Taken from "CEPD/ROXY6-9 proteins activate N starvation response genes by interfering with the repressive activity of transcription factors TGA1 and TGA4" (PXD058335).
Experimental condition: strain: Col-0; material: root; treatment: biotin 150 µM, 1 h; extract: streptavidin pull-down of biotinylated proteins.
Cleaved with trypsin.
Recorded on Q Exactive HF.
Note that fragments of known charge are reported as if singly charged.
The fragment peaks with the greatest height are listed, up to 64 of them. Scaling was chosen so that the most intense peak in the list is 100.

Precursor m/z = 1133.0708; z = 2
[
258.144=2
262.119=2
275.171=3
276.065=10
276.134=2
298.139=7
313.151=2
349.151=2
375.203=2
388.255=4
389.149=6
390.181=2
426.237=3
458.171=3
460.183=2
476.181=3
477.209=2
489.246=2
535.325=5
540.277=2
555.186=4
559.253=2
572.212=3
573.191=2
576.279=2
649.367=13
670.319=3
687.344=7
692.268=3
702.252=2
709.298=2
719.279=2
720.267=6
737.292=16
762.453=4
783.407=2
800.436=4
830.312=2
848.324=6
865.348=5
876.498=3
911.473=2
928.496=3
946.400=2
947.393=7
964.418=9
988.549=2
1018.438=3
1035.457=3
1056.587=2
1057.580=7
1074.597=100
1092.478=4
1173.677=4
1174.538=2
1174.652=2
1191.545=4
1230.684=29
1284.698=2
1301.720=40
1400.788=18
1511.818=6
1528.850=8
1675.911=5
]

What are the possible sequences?
DC(+57.02)LSNFQVAGVPTNINFLQK (firm)

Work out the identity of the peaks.
1074.597 → y9
1301.720 → y12
1230.684 → y11
1400.788 → y13
737.292 → b6
649.367 → y5
276.065 → b2
964.418 → b8
1528.850 → y14
947.393 → b8-NH3
687.344 → int(PTNINF)
1511.818 → y14-NH3
389.149 → b3
720.267 → b6-NH3
848.324 → b7-NH3
1675.911 → y15
535.325 → y4
865.348 → b7
1092.478 → b10
1191.545 → b11
388.255 → y3
762.453 → y6
1018.438 → b9-NH3
476.181 → b4
458.171 → b4-H2O
426.237 → int(PTNI)
1035.457 → b9
275.171 → y2
572.212 → b5-H2O
876.498 → y7
540.277 → int(PTNIN)
258.144 → y2-NH3
375.203 → int(FQV)
477.209 → int(SNFQ)
1284.698 → y12-NH3
276.134 → int(FQ)
1056.587 → y9-H2O
719.279 → b6-H2O
489.246 → int(NFQV)
349.151 → int(SNF)
946.400 → b8-H2O
709.298 → a6
262.119 → int(NF)
313.151 → int(PTN)

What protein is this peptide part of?
Methylcrotonoyl-CoA carboxylase subunit alpha, mitochondrial (MCCA, Q42523), residues 443 to 462 (not unique: other genes encoding it, 2).

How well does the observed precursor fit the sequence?
Computed m/z 1133.0703, giving +0.5 ppm error.